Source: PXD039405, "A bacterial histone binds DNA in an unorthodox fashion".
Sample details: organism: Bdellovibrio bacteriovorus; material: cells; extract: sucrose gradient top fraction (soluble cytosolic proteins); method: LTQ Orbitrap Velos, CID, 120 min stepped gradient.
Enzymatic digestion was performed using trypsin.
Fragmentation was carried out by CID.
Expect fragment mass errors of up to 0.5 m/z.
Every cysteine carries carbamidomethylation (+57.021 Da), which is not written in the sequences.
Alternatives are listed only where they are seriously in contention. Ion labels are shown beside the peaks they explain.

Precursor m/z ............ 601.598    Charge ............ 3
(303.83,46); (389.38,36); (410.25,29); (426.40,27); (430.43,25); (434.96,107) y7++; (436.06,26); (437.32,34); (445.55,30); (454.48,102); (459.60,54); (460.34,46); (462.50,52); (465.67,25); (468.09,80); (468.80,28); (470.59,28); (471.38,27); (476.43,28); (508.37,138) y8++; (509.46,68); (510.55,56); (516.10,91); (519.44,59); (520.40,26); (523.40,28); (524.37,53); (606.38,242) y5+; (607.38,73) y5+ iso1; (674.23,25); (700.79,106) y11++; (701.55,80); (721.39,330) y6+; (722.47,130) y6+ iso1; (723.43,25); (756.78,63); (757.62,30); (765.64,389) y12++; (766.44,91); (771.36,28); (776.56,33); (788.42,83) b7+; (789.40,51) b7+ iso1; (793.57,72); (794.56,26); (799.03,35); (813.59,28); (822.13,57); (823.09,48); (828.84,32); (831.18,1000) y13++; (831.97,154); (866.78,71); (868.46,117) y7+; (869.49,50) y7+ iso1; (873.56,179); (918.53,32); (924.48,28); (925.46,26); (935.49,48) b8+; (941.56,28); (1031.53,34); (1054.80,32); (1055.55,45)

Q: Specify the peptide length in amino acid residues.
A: 15 residues long.

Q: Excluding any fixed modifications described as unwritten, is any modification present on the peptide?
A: Modified: yes (oxidation on M9).

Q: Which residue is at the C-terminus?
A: K = lysine.

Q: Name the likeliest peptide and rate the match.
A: AAMERDNFM[Oxidation]DPYQAK
Posterior probability: 99%

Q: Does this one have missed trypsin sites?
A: 1 left uncut: after R5.

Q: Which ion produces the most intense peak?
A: The peak at m/z 831.18 belongs to y13++, i.e. the last 13 residues (MERDNFMDPYQAK), charge 2+.

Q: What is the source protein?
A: ATP-dependent Clp protease proteolytic subunit (clpP, Q6MH11, Bdellovibrio bacteriovorus), residues 181 to 195.

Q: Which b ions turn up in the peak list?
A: b7 and b8.